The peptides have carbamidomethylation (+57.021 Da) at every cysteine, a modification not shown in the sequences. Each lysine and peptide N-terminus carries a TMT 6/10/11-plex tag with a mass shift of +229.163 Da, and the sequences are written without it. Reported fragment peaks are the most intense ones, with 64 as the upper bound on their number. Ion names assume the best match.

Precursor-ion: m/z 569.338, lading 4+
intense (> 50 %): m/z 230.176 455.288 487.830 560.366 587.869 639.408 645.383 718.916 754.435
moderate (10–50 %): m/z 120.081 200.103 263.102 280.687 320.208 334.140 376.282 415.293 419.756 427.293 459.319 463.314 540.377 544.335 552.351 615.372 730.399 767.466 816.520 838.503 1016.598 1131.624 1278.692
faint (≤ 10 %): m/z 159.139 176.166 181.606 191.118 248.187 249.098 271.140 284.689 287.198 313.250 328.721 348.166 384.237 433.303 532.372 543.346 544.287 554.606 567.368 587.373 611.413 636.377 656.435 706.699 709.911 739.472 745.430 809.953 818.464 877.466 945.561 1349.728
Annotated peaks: 120.081 [imm. F]; 280.687 [y3²⁺]; 287.198 [b1]; 376.282 [y1]; 415.293 [internal GK]; 427.293 [a3]; 455.288 [b3]; 459.319 [y4²⁺]; 463.314 [y2]; 487.830 [y5²⁺]; 543.346 [y6-H2O²⁺]; 544.335 [internal EGK]; 552.351 [y6²⁺]; 560.366 [y3]; 587.869 [y7²⁺]; 611.413 [a5]; 615.372 [internal AEGK]; 636.377 [y8-H2O²⁺]; 639.408 [b5]; 645.383 [y8²⁺]; 709.911 [y9-H2O²⁺]; 718.916 [y9²⁺]; 739.472 [a6]; 745.430 [y10-H2O²⁺]; 754.435 [y10²⁺]; 767.466 [b6]; 809.953 [y11-NH3²⁺]; 818.464 [y11²⁺]; 838.503 [b7]
Leading candidate: GPAIAQAFDAEGKPSK [firm]
Bond coverage: 13 of 15
Protein match: Glycine--tRNA ligase beta subunit (glyS, P67031)
Residues: 74-89

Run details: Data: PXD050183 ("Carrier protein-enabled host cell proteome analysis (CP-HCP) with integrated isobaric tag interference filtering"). The origin of the sample is Escherichia coli. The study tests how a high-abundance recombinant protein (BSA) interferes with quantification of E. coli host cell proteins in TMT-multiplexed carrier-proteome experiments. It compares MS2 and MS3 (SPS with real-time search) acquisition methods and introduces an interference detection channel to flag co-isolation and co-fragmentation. Conditions of this sample: strain: DH5-alpha; material: cell lysate digest; medium: LB broth. The protease used was trypsin. The measurements used Orbitrap Fusion as the mass spectrometer and HCD for fragmentation.